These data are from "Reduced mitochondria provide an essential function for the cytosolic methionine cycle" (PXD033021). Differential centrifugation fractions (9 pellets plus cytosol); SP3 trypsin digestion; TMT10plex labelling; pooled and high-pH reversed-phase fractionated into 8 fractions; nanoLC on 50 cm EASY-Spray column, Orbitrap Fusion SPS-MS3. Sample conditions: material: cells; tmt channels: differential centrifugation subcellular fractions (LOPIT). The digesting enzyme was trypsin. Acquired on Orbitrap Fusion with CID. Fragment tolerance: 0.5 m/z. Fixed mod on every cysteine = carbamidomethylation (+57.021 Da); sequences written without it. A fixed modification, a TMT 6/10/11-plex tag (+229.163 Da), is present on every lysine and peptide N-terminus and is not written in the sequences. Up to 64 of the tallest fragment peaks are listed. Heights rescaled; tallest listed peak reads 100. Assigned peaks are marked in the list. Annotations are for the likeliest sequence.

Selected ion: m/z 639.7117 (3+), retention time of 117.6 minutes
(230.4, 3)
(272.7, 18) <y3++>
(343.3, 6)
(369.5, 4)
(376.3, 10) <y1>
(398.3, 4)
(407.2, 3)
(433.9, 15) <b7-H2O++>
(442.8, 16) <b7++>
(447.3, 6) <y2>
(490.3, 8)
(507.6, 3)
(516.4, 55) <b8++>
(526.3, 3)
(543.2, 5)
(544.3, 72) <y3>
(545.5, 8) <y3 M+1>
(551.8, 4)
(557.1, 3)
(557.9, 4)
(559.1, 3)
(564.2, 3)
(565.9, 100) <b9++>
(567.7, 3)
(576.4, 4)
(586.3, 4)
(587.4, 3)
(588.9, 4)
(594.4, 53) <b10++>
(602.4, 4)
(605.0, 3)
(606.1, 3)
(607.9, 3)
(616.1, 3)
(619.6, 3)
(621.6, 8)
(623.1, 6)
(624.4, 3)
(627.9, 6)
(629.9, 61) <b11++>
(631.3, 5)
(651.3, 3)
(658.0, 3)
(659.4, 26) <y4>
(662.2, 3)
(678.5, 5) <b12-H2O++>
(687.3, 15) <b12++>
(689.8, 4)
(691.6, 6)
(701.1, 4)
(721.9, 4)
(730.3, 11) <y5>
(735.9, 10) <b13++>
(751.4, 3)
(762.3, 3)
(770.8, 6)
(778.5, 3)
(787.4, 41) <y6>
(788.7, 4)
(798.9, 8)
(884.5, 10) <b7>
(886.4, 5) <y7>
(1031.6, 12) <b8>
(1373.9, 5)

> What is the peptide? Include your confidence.
1. VAALQTAFVGADPAK	very strong

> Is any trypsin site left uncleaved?
None were missed.

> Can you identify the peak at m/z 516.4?
m/z 516.4 is identified as b8++, representing the first 8 residues (VAALQTAF), charge 2+.

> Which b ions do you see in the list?
b7, b8, b9, b10, b11, b12 and b13.

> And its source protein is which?
PH domain-containing protein (PAPYR_1382, A0ABQ8UVQ2), residues 294 to 308.